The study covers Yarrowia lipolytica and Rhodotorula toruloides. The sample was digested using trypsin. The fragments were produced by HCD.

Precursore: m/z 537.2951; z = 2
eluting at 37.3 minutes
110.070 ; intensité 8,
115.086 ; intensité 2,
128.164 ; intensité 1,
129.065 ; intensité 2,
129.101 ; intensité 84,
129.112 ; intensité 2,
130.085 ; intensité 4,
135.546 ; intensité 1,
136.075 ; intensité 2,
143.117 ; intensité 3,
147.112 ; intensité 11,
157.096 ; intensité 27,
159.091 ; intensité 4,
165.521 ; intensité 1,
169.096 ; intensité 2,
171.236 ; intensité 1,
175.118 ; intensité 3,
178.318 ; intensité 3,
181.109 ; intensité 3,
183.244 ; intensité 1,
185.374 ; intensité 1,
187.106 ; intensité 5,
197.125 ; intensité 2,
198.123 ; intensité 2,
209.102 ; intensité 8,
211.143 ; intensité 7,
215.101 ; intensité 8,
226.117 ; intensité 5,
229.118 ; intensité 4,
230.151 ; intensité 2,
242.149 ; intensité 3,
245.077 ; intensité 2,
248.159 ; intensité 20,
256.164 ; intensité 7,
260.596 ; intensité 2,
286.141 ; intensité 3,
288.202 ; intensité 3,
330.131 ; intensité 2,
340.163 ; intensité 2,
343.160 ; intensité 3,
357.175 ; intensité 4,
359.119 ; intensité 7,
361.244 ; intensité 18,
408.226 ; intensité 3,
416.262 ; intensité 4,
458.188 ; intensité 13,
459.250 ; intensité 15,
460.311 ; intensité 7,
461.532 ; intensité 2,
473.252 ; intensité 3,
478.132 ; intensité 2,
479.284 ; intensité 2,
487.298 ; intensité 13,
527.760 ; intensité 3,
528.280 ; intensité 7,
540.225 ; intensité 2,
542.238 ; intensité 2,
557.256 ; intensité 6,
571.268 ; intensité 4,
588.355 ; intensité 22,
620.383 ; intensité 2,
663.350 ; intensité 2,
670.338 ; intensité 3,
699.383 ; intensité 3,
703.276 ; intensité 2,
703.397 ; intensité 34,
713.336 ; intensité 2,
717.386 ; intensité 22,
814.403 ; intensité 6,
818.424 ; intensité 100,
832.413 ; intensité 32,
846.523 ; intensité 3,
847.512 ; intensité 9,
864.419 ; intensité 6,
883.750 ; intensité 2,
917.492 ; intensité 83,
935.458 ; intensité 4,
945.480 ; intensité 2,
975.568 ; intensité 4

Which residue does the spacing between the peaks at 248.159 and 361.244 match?
The gap amounts to 113.085; the matching residue is leucine or isoleucine (L/I) at residue mass 113.084.

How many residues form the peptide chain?
Length: 10 residues.

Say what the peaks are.
147.112 y1 +K, 248.159 y2 +T, 361.244 y3 +I, 460.311 y4 +V, 703.397 y6 +DQ, 818.424 y7 +D, 917.492 y8 +V, 459.250 y8++, 157.096 b2 +GV, 256.164 b3 +V, 713.336 b7, 130.085 y1-NH3, 230.151 y2-H2O, 129.101 a2, 528.280 precursor-H2O++, 187.106 int VD-CO, 215.101 int VD, 330.131 int VDD, 343.160 int DQV, 359.119 int DDQ, 458.188 int VDDQ

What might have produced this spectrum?
GVVDDQVITK [secure, 99%]
Likely co-fragmented peptide: AGLDETAQLR (2+, m/z 537.28): 129.065 b2, 175.118 y1, 242.149 b3, 288.202 y2, 357.175 b4, 416.262 y3, 487.298 y4, 717.386 y6, 832.413 y7